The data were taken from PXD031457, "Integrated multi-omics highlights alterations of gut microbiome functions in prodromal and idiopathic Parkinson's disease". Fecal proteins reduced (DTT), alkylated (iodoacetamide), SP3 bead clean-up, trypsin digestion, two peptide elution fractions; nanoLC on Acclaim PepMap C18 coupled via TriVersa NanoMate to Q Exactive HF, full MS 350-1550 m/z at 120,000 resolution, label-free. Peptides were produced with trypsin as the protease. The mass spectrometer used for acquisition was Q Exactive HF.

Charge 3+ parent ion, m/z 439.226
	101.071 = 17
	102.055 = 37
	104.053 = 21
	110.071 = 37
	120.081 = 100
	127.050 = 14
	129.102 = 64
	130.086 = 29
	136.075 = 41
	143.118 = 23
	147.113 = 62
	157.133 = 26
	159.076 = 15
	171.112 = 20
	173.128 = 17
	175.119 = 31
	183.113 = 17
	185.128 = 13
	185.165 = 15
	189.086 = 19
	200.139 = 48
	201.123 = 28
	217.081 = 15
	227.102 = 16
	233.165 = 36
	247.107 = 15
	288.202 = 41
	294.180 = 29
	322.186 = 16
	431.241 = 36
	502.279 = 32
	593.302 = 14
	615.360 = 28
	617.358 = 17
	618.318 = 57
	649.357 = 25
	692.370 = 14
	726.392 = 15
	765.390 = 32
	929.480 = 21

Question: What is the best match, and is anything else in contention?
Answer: LGSEDAQLAHFK
Posterior probability: 99%
Runners-up: -

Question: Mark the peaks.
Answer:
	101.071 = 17 [imm(Q)]
	102.055 = 37 [imm(E)]
	104.053 = 21 [unassigned]
	110.071 = 37 [imm(H)]
	120.081 = 100 [imm(F)]
	127.050 = 14 [unassigned]
	129.102 = 64 [y1-H2O]
	130.086 = 29 [y1-NH3]
	136.075 = 41 [unassigned]
	143.118 = 23 [a2]
	147.113 = 62 [y1]
	157.133 = 26 [unassigned]
	159.076 = 15 [unassigned]
	171.112 = 20 [b2]
	173.128 = 17 [unassigned]
	175.119 = 31 [unassigned]
	183.113 = 17 [unassigned]
	185.128 = 13 [unassigned]
	185.165 = 15 [unassigned]
	189.086 = 19 [unassigned]
	200.139 = 48 [unassigned]
	201.123 = 28 [unassigned]
	217.081 = 15 [unassigned]
	227.102 = 16 [unassigned]
	233.165 = 36 [unassigned]
	247.107 = 15 [unassigned]
	288.202 = 41 [unassigned]
	294.180 = 29 [y2]
	322.186 = 16 [int LAH]
	431.241 = 36 [y3]
	502.279 = 32 [y4]
	593.302 = 14 [unassigned]
	615.360 = 28 [y5]
	617.358 = 17 [unassigned]
	618.318 = 57 [unassigned]
	649.357 = 25 [unassigned]
	692.370 = 14 [unassigned]
	726.392 = 15 [y6-NH3]
	765.390 = 32 [unassigned]
	929.480 = 21 [y8]